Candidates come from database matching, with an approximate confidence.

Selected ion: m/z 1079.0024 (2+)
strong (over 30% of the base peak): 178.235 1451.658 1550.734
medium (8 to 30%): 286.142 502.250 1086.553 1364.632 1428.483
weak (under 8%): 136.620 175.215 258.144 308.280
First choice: DGLASYVSYDEIDRAPEEK 0.90
Modifications: none
Calculated monoisotopic mass: 2155.9910 Da
Mass error: -0.3 ppm
Explained intensity: 75%
Order not shown by the fragments: D1-L3, A4-Y6, Y9-D10, E11-A15, P16-K19
Explained peaks: 502.250 = y4 | 1086.553 = y9 | 1364.632 = y11 | 1451.658 = y12 | 1550.734 = y13 | 286.142 = b3 | 258.144 = a3

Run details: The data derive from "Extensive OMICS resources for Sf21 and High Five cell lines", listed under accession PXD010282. The study's record names Spodoptera frugiperda and Trichoplusia ni. Sample conditions: strain: High Five; material: cells; extract: tryptic peptides, high pH reversed-phase prefractionated; method: MaxQuant Andromeda peak list, HCD FTMS. Protease for the digest: trypsin. Fragment peaks have been charge-reduced to 1+ wherever their charge could be determined.